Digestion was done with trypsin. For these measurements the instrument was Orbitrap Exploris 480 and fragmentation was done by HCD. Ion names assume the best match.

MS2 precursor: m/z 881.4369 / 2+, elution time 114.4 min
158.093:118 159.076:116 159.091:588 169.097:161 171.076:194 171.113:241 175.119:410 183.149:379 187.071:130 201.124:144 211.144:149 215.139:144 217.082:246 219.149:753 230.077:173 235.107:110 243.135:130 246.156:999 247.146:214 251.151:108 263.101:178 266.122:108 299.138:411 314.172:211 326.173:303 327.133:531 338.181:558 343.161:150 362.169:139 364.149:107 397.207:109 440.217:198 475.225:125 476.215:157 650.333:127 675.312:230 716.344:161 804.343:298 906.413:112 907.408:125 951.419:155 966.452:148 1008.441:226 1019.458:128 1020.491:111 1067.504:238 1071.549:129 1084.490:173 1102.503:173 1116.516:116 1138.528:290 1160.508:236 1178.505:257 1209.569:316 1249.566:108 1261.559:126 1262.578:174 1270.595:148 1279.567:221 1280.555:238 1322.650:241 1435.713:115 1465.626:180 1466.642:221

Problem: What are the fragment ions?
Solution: y1 175.119, y2 338.181, y8 966.452, y9 1067.504, y10 1138.528, y11 1209.569, y12 1322.650, b2 327.133, b3 440.217, y1-NH3 158.093, a2 299.138

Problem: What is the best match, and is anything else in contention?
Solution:
1. YYLLAATGDEVLDYR 99%

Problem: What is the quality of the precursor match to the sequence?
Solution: m/z (calc) = 881.4383; error = -1.6 ppm.

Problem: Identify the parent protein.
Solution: Esterase (Rmet_3059, Q1LIU5), residues 140 to 154.

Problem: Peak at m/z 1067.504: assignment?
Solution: m/z 1067.504 = y9; the last 9 residues (TGDEVLDYR), charge 1+.

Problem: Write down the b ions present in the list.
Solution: b2 and b3.